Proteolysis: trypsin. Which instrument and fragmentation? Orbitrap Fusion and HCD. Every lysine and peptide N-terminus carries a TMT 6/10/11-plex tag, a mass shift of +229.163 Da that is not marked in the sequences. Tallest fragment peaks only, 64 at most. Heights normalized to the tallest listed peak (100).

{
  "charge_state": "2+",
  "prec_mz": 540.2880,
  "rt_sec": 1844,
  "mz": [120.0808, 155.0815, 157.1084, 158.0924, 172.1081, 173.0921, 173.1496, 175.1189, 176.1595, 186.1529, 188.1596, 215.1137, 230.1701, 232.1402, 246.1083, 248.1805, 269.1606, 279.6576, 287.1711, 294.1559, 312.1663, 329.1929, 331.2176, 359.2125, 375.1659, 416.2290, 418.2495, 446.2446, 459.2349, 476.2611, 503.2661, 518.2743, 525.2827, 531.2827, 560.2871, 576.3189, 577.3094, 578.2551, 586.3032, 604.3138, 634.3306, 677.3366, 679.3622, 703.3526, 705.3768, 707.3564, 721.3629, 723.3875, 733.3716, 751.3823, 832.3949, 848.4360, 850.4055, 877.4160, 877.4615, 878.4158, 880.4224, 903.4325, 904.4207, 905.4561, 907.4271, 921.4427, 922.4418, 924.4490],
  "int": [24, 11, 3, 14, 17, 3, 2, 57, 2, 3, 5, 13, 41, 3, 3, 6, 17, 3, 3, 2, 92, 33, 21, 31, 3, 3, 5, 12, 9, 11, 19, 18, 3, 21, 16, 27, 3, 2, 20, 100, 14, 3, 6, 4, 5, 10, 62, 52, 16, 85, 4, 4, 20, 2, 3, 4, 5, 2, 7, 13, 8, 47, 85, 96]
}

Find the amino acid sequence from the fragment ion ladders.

Since the precursor at m/z 540.2880 has charge 2+, its neutral mass is 1078.561 Da.

y ladder, starting at 19.018 for water plus a proton, read from the C-terminus:
y1 175.1189: +156.1011 = R
y2 232.1402: +57.0213 = G
y3 329.1929: +97.0527 = P
y4 476.2611: +147.0682 = F
y5 577.3094: +101.0483 = T
y6 634.3306: +57.0212 = G
y7 721.3629: +87.0323 = S
The gap from the last y ion to the whole peptide (MH+) is 358.21, which corresponds to E with the terminal +229.16

b series (read from the N-terminus; start 1.007, a proton):
b1 359.2125: +358.2052 = E with the terminal +229.16
b2 446.2446: +87.0321 = S
b3 503.2661: +57.0215 = G
b4 604.3138: +101.0477 = T
b5 751.3823: +147.0685 = F
b6 848.4360: +97.0537 = P
b7 905.4561: +57.0201 = G
Subtracting water and the last b ion from MH+: 156.10 = R

The peptide assignment is ESGTFPGR, for which the calculated mass is 1078.561 Da.

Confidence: almost certain
Marked peaks: b4 at 604.3138, y3-NH3 at 312.1663, b5 at 751.3823, y7 at 721.3629, y1 at 175.1189, a5 at 723.3875, intact tag at 230.1701, y3 at 329.1929, b1 at 359.2125, a4 at 576.3189, imm(F) at 120.0808, precursor-H2O++ at 531.2827, a1 at 331.2176, b4-H2O at 586.3032, b3 at 503.2661, b5-H2O at 733.3716, y5-NH3 at 560.2871, y1-NH3 at 158.0924, y6 at 634.3306, b7 at 905.4561, y2-NH3 at 215.1137, b2 at 446.2446, PG internal at 155.0815, y4 at 476.2611, y4-NH3 at 459.2349, a2 at 418.2495, y7-H2O at 703.3526, b6 at 848.4360, y1-H2O at 157.1084, a7 at 877.4615, y2 at 232.1402, y5 at 577.3094, SGT internal at 246.1083